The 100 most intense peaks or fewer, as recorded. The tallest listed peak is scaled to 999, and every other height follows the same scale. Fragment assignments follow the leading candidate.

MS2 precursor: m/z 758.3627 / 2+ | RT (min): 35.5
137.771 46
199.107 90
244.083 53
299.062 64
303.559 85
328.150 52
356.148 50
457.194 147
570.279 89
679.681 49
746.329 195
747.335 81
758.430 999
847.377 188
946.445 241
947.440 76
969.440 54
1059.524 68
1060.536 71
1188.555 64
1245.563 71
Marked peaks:
m/z 746.329: y6
m/z 847.377: y7 +T
m/z 946.445: y8 +V
m/z 1059.524: y9 +I
m/z 1188.555: y10 +E
m/z 199.107: b2 +TP
m/z 328.150: b3 +E
m/z 457.194: b4 +E
m/z 570.279: b5 +I
m/z 747.335: y6+i
m/z 1060.536: y9+i
Proposed sequence: TPEEIVTPSEEER
Probability correct: 0.99
PTMs: none
Chemical formula: C63H102N16O27
Monoisotopic mass: 1514.7100 Da
Precursor mass error: +0.5 ppm
Share of listed intensity explained: 45%
Protein match: Ankyrin 2 (ANK2, A0AAA9T728)
Protein positions: 3840-3852
Order taken from the database: T1-P2, P8-R13

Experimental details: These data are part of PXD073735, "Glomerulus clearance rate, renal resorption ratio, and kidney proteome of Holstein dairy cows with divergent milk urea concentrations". The biological material was derived from Bos taurus. Conditions of this sample: strain: German Holstein; material: kidney cortex and medulla; medium: total mixed ration, 15% crude protein. The protease used was trypsin. The experiment used Q Exactive HF as its mass spectrometer.